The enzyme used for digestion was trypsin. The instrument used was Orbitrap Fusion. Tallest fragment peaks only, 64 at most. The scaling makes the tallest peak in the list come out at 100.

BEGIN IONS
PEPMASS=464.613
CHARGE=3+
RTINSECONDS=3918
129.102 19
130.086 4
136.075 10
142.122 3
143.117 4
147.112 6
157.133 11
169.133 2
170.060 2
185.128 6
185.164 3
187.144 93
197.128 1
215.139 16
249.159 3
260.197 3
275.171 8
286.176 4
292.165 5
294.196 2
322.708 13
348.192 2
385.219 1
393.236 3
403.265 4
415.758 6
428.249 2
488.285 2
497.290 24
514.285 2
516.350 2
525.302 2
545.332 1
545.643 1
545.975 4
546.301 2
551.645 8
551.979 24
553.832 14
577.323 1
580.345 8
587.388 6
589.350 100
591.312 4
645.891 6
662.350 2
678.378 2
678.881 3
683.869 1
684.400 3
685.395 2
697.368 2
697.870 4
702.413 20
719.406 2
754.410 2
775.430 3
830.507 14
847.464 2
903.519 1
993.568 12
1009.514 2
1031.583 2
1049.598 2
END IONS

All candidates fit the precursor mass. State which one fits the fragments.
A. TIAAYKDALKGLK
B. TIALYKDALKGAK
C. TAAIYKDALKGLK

Option B: TIALYKDALKGAK. Matched fragment ions of the b and y series: 7 for A, 16 for B and 3 for C.

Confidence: 99%
Identified fragments: 129.102 (y1-H2O) | 130.086 (y1-NH3) | 136.075 (imm(Y)) | 147.112 (y1) | 157.133 (IA-CO internal) | 185.128 (IA internal) | 187.144 (a2) | 197.128 (b2-H2O) | 215.139 (b2) | 275.171 (y3) | 286.176 (b3) | 292.165 (YK internal) | 294.196 (y6^2) | 348.192 (ALY internal) | 393.236 (y11^3) | 403.265 (y4) | 415.758 (y8^2) | 428.249 (KDAL internal) | 488.285 (y9-H2O^2) | 497.290 (y9^2) | 516.350 (y5) | 553.832 (y10^2) | 580.345 (y11-H2O^2) | 587.388 (y6) | 589.350 (y11^2) | 645.891 (y12^2) | 684.400 (y7-H2O) | 702.413 (y7) | 830.507 (y8) | 993.568 (y9)